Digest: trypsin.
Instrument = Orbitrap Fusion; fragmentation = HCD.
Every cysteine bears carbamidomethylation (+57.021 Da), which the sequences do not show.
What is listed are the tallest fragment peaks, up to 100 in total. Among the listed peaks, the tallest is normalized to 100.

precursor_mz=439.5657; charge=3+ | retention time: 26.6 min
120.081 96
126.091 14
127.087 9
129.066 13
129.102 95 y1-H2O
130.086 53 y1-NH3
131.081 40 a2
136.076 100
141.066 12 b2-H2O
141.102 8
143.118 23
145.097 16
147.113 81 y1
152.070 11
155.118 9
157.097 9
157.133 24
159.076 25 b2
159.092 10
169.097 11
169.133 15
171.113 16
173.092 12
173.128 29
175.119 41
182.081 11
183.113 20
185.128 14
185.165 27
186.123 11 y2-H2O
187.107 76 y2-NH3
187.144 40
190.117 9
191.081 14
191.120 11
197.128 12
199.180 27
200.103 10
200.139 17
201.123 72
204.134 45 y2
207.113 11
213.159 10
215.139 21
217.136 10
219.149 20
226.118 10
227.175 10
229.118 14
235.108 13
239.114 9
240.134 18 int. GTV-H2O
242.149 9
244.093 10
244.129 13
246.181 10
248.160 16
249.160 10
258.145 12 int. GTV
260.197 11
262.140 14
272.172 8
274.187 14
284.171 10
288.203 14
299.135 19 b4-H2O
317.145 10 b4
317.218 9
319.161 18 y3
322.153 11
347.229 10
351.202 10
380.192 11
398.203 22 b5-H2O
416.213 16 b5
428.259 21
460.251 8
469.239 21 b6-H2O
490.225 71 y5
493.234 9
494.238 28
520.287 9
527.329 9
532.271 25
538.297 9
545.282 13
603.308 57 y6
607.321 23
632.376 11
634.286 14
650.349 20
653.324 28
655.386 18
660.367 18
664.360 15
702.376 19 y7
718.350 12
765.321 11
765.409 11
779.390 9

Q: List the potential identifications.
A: SAGTVAQVLGNDGK
How sure: 99%
Alternatives: none in contention

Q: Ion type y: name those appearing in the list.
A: y1, y2, y3, y5, y6 and y7.

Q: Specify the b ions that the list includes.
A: b2, b4 and b5.